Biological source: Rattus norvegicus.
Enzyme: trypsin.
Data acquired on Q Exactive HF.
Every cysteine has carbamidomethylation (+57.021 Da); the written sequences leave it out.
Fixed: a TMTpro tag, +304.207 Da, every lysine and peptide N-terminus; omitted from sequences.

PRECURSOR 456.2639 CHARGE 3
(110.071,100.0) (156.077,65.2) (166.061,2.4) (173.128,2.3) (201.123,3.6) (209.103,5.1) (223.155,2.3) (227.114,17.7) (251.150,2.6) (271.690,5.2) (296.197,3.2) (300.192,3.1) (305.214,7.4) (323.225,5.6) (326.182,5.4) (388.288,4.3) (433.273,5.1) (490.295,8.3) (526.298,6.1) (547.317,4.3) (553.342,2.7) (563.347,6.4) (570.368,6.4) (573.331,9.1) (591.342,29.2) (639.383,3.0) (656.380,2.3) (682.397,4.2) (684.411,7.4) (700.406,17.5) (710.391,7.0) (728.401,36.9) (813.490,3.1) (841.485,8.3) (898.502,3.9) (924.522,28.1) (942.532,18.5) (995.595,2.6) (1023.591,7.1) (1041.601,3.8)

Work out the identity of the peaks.
156.077: y(1)+ | 227.114: y(2)+ | 326.182: y(3)+ | 526.298: y(5)+ | 639.383: y(6)+ | 433.273: b(1)+ | 490.295: b(2)+ | 591.342: b(3)+ | 728.401: b(4)+ | 841.485: b(5)+ | 942.532: b(6)+ | 1041.601: b(7)+ | 209.103: y(2)-H2O+ | 573.331: b(3)-H2O+ | 710.391: b(4)-H2O+ | 924.522: b(6)-H2O+ | 1023.591: b(7)-H2O+ | 563.347: a(3)+ | 700.406: a(4)+ | 813.490: a(5)+ | 173.128: int TV-CO | 201.123: int TV | 223.155: int HI-CO | 251.150: int HI | 300.192: int TVV | 110.071: imm. H | 305.214: cleaved tag

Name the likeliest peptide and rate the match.
QGTHITVVAH (prob. 99%)

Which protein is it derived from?
Pyruvate dehydrogenase E1 component subunit beta, mitochondrial (Pdhb, P49432), residues 233 to 242.

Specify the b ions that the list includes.
b1, b2, b3, b4, b5, b6 and b7.